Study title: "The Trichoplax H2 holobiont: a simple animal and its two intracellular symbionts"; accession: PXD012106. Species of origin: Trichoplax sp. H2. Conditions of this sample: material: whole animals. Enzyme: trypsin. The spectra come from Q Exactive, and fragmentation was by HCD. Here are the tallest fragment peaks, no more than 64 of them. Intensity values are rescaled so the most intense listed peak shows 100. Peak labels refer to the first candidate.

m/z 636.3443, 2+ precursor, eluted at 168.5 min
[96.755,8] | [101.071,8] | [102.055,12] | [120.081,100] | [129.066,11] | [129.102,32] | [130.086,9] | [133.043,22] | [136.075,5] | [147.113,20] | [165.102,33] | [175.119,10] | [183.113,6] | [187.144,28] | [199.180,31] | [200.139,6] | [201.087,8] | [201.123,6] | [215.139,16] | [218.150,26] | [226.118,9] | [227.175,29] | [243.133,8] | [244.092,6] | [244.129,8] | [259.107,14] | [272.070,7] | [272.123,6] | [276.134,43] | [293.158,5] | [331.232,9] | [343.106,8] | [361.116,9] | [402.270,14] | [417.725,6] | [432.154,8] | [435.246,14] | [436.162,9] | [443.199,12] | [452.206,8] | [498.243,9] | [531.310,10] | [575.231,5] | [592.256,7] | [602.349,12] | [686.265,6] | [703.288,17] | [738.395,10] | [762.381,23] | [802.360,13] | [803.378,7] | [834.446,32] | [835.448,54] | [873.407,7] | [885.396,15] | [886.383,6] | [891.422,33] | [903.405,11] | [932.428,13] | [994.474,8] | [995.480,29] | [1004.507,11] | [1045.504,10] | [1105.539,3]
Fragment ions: 147.113 = y(1), 803.378 = y(7), 932.428 = y(8), 1045.504 = y(9), 227.175 = b(2), 129.102 = y(1)-H2O, 130.086 = y(1)-NH3, 994.474 = b(9)-H2O, 995.480 = b(9)-NH3, 199.180 = a(2), 101.071 = immonium Q, 102.055 = immonium E
Likeliest peptide: LLIEDADQNLK
Confidence in the match: fairly confident
Modifications: none; Formula: C55H94N14O20; Precursor mass error: -2.2 ppm; Share of listed intensity explained: 21%; Source protein: AP-3 complex subunit delta (TRIADDRAFT_29995, B3S667); Residues: 298-308
Probable second peptide in the scan: DKTDDQVTIEC[+57.0215]AEAIAK (3+, m/z 636.31): 218.150 = y(2), 244.129 = b(2), 331.232 = y(3), 402.270 = y(4), 531.310 = y(5), 575.231 = b(5), 602.349 = y(6), 703.288 = b(6), 762.381 = y(7), 802.360 = b(7), 891.422 = y(8), 903.405 = b(8), 1004.507 = y(9)